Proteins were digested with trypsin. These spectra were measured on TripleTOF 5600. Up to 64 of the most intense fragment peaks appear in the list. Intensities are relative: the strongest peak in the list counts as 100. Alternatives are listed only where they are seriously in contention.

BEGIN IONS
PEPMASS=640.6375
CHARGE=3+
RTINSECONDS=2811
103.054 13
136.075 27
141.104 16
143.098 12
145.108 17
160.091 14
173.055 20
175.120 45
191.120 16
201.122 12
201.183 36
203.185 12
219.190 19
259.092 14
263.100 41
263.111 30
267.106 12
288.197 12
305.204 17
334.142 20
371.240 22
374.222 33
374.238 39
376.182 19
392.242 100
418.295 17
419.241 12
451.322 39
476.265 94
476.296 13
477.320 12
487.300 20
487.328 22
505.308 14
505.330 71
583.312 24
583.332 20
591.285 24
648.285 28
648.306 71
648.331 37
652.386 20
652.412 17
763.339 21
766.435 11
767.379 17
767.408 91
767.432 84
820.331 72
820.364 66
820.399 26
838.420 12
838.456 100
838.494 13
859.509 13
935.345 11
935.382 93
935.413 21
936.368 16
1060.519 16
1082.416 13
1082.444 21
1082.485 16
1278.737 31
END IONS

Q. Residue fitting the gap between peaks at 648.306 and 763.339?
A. A residue mass of 115.027, that of aspartate (D), matches the observed gap of 115.033.

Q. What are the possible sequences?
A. [iTRAQ8plex]-SIFDAFDGDGDGMLR (almost certain, 99%)

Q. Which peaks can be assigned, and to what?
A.
175.12: y1 +R
288.20: y2 +L
419.24: y3 +M
476.27: y4 +G
591.29: y5 +D
648.31: y6 +G
763.34: y7 +D
820.36: y8 +G
935.38: y9 +D
1082.44: y10 +F
392.24: b1 +[iTRAQ8plex]-S
505.33: b2 +I
652.39: b3 +F
767.43: b4 +D
838.46: b5 +A
173.06: DG internal
263.10: FD internal
376.18: IFD internal